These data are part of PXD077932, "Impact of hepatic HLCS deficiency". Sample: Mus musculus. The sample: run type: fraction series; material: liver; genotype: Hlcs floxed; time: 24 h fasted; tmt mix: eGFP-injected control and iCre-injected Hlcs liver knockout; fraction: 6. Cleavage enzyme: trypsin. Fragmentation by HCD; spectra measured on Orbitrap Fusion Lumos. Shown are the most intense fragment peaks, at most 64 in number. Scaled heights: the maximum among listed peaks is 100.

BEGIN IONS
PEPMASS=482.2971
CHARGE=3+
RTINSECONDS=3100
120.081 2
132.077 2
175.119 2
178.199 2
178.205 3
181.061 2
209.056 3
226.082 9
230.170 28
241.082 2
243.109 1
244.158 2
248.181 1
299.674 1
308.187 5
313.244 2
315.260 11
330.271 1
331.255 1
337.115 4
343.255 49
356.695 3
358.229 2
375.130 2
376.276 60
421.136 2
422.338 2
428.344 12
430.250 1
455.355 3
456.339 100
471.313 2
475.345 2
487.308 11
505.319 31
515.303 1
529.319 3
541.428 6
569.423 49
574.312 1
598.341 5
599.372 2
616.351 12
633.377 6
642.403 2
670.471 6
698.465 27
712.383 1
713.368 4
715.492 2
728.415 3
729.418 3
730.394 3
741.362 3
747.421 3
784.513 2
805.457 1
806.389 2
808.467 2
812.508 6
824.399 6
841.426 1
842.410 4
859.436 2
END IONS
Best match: (tmt)-LIIENQEK(tmt) (confident, 99%)
Mods: a TMT 6/10/11-plex tag on the N-terminus and a TMT 6/10/11-plex tag on K8 | Formula: C59[13C]8H115N13[15N]2O19 | Monoisotopic mass: 1443.8703 Da | Mass error: -0.6 ppm | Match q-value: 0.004 | From protein: LYR motif-containing protein 4 (Lyrm4, Q8K215) | Protein positions: 81-88 | Organism: Mus musculus
Marked peaks:
456.339,b2
376.276,y1
343.255,b1
569.423,b3
505.319,y2
230.170,intact tag
698.465,b4
616.351,y3-NH3
428.344,a2
315.260,a1
487.308,y2-H2O
633.377,y3
670.471,a4
812.508,b5
541.428,a3
308.187,y3-H2O++
730.394,y4-NH3
747.421,y4
244.158,y2-H2O++
859.436,y5-NH3
784.513,a5
243.109,internal NQ